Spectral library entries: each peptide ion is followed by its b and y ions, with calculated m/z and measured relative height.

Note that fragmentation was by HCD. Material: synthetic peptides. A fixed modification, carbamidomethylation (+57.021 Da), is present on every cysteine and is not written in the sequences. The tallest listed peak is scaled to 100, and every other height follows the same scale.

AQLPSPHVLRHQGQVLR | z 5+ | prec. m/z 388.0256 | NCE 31
(175.119, 46) y1
(200.103, 37) b2
(288.203, 44) y2
(313.187, 4) b3
(387.271, 21) y3
(448.265, 84) y11^3+
(480.616, 59) y12^3+
(497.289, 9) y8^2+
(509.627, 16) y13^3+
(515.330, 5) y4
(517.283, 2) b14^3+
(541.978, 8) y14^3+
(550.306, 2) b15^3+
(553.831, 60) y9^2+
(572.352, 15) y5
(603.365, 100) y10^2+
(671.894, 58) y11^2+
(700.410, 8) y6
(720.421, 52) y12^2+
(731.383, 3) b7
(763.937, 21) y13^2+
(837.469, 9) y7

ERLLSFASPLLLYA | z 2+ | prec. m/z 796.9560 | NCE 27
(253.118, 100) y2
(286.151, 3) b2
(366.202, 11) y3
(399.235, 3) b3
(452.748, 4) b8^2+
(479.286, 2) y4
(501.274, 31) b9^2+
(512.319, 9) b4
(557.816, 48) b10^2+
(599.351, 5) b5
(614.358, 51) b11^2+
(670.900, 24) b12^2+
(689.423, 8) y6
(746.420, 8) b6
(752.432, 6) b13^2+
(776.455, 2) y7
(817.457, 15) b7
(904.489, 37) b8
(1001.541, 2) b9
(1114.625, 57) b10
(1227.710, 64) b11
(1340.794, 61) b12

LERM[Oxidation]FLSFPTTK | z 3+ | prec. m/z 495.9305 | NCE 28
(147.113, 5) y1
(223.634, 18) y4^2+
(243.134, 5) b2
(248.160, 13) y2
(273.639, 6) b4^2+
(297.168, 8) y5^2+
(340.684, 2) y6^2+
(347.173, 29) b5^2+
(349.208, 8) y3
(397.226, 2) y7^2+
(399.235, 2) b3
(403.715, 10) b6^2+
(446.261, 100) y4
(520.765, 1) b8^2+
(546.270, 7) b4
(593.329, 21) y5
(622.329, 11) y10^2+
(680.361, 88) y6
(686.850, 18) y11^2+
(693.339, 39) b5
(793.445, 6) y7
(806.423, 6) b6
(893.455, 7) b7
(1040.523, 3) b8

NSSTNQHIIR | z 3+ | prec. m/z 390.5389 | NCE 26
(175.119, 26) y1
(202.082, 22) b2
(269.677, 15) y4^2+
(288.203, 39) y2
(333.706, 9) y5^2+
(390.162, 1) b4
(390.727, 65) y6^2+
(401.287, 50) y3
(441.251, 100) y7^2+
(484.767, 87) y8^2+
(498.249, 1) b9^2+
(528.283, 53) y9^2+
(538.346, 53) y4
(666.405, 20) y5
(780.448, 17) y6
(881.495, 4) y7

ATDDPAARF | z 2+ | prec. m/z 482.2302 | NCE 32
(166.086, 2) y1
(173.092, 15) b2
(281.161, 12) y5^2+
(288.119, 2) b3
(322.187, 2) y2
(393.224, 4) y3
(403.146, 3) b4
(464.262, 8) y4
(561.314, 100) y5
(676.341, 15) y6
(791.368, 26) y7
(892.416, 3) y8

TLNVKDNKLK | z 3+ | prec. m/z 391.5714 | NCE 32
(147.113, 100) y1
(215.139, 20) b2
(260.197, 35) y2
(329.182, 5) b3
(373.232, 15) y6^2+
(388.292, 5) y3
(422.766, 15) y7^2+
(479.788, 40) y8^2+
(502.335, 20) y4
(536.330, 20) y9^2+
(617.362, 50) y5
(745.457, 85) y6
(844.525, 10) y7

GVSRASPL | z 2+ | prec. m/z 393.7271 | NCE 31
(132.102, 19) y1
(157.097, 20) b2
(229.155, 83) y2
(328.180, 9) b7^2+
(400.230, 15) b4
(471.267, 20) b5
(558.299, 93) b6
(630.357, 100) y6
(655.352, 12) b7

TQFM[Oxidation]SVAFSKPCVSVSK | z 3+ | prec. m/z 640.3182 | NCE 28
(147.113, 12) y1
(230.114, 53) b2
(234.145, 12) y2
(333.213, 2) y3
(377.182, 7) b3
(388.702, 6) y7^2+
(420.245, 4) y4
(452.750, 4) y8^2+
(524.217, 2) b4
(569.800, 12) y10^2+
(572.279, 2) b10^2+
(605.318, 26) y11^2+
(654.853, 10) y12^2+
(679.344, 3) y6
(698.369, 34) y13^2+
(710.318, 4) b6
(771.886, 28) y14^2+
(776.397, 40) y7
(843.405, 2) b15^2+
(845.421, 100) y15^2+
(904.492, 6) y8
(928.423, 2) b8
(991.524, 12) y9
(1138.593, 10) y10
(1209.630, 13) y11
(1308.698, 2) y12
(1395.730, 3) y13